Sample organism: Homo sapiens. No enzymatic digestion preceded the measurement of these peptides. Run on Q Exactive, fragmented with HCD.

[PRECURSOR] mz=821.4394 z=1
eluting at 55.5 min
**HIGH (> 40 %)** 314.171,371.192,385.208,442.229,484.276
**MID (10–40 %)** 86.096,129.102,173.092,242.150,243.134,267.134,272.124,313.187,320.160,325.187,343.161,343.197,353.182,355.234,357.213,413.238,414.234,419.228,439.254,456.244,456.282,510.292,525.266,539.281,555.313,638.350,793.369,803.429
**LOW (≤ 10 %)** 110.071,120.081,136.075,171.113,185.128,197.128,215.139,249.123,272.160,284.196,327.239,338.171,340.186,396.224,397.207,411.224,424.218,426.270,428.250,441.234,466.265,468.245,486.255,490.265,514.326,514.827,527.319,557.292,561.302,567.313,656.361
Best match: IEAAVATF
Certainty: 95%
Elemental formula: C38H60N8O12
Calculated mass: 820.4331 Da
Error: -1.2 ppm
Intensity explained: 63%
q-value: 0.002
Protein's organism: Homo sapiens
Order taken from the database: I1-E2
Interpreted peaks: b(4) 385.21, b(3) 314.17, int(EAAV) 371.19, b(5) 484.28, int(AAV) 242.15, imm(L/I) 86.10, b(2) 243.13, int(EAA) 272.12, a(5) 456.28, y(2) 267.13, int(AVAT) 343.20, a(4) 357.21, y(4)-H2O 419.23, int(AAVA) 313.19, b(6) 555.31, y(3)-H2O 320.16, parent-H2O 803.43, b(7)-H2O 638.35, int(VAT) 272.16, a(6) 527.32, a(2) 215.14, y(6)-H2O 561.30, y(2)-H2O 249.12, y(3) 338.17, y(5)-H2O 490.27, imm(F) 120.08, b(7) 656.36, b(5)-H2O 466.27